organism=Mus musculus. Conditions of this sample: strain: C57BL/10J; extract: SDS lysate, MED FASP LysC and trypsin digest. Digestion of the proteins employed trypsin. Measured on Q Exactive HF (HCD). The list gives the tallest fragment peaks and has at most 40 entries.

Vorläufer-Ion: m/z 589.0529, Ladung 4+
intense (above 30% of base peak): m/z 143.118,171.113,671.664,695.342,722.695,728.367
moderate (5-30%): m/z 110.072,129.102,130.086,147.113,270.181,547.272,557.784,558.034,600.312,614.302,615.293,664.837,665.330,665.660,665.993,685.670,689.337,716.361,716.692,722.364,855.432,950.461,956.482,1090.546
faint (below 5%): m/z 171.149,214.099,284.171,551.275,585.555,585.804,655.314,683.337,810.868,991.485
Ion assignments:
147.11 y1
284.17 y2
655.31 y5
855.43 y7
956.48 y8
547.27 y9++
671.66 y19+++
695.34 y20+++
728.37 y21+++
171.11 b2
270.18 b3
129.10 y1-H2O
130.09 y1-NH3
143.12 a2
110.07 imm(H)
Ranking:
#1 AVVASSRLGSASSSHTSIQENHK: 90%
Mods: none; Bonds covered: 9 of 22; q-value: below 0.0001; From protein: Calcium/calmodulin-dependent protein kinase type IV (Camk4, P08414); Residues: 328-350; Order not fixed by the main ion series: A1-V2, S5-S14, S17-I18, Q19-N21